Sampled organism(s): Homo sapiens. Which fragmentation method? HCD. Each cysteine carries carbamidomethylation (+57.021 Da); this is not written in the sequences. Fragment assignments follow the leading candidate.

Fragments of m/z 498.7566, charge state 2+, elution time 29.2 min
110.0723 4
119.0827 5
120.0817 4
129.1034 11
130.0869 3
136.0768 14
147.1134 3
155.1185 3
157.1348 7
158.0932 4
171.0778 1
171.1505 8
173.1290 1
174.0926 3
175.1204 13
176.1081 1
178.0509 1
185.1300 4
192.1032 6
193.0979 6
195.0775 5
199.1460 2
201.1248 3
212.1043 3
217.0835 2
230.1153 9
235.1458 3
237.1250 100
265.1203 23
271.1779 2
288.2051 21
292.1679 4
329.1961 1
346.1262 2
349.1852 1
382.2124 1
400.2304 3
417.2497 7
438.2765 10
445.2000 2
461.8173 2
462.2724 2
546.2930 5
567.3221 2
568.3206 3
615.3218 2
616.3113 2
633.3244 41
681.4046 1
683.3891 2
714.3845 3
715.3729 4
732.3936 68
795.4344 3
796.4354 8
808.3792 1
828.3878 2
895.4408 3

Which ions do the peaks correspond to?
237.1250  a2
732.3936  y6
633.3244  y5
265.1203  b2
288.2051  y2
136.0768  imm. Y
175.1204  y1
417.2497  y3
546.2930  y4
158.0932  y1-NH3
715.3729  y6-NH3
714.3845  y6-H2O
217.0835  internal SE
346.1262  internal SEE
271.1779  y2-NH3

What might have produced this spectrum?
{"TYVSEELR": "99%"}

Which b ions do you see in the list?
b2.

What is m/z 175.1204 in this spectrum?
m/z 175.1204, ion y1, the last residue (R), charge 1+.

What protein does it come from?
1-aminocyclopropane-1-carboxylate synthase-like protein 1 (ACCS, Q96QU6), residues 390 to 397.